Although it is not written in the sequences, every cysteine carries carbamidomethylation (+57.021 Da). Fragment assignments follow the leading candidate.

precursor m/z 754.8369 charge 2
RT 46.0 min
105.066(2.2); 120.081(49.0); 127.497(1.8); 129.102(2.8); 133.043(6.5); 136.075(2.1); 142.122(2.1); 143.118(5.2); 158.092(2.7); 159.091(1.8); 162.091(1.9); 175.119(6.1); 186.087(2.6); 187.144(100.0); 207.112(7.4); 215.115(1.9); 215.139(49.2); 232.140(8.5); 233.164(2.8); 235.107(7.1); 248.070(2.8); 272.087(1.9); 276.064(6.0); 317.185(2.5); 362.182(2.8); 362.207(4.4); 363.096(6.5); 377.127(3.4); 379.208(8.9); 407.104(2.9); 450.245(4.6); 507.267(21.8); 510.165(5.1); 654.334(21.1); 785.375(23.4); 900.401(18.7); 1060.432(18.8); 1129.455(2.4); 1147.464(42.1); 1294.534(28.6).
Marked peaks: 120.08 is immonium F | 133.04 is immonium C(cam) | 158.09 is y1-NH3 | 175.12 is y1 | 187.14 is a2 | 207.11 is internal FS-CO | 215.12 is y2-NH3 | 215.14 is b2 | 232.14 is y2 | 235.11 is internal FS | 248.07 is internal SC | 276.06 is internal CD | 362.18 is y3-NH3 | 362.21 is b3 | 363.10 is internal SCD | 379.21 is y3 | 407.10 is internal CDM | 450.25 is y4 | 507.27 is y5 | 510.17 is internal FSCD | 654.33 is y6 | 785.38 is y7 | 900.40 is y8 | 1060.43 is y9 | 1129.46 is y10-H2O | 1147.46 is y10 | 1294.53 is y11
Candidate: TLFSCDMFGAFGR (prob. 99%)
PTMs: only the fixed ones
Chemical formula: C67H97N17O19S2
Intensity explained: 93%
Backbone bonds with an ion: 11 of 12
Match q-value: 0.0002
Measured neutral mass: 1507.659 Da

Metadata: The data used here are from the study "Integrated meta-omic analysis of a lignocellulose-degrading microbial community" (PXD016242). Sample conditions: organism: SEM1b microbial consortium (Ruminiclostridium thermocellum, Coprothermobacter proteolyticus, Methanothermobacter thermautotrophicus and others); material: cells from culture; medium: spruce cellulose medium; time: 13 h. Digest: trypsin. MS instrument: Q Exactive | fragmentation: HCD.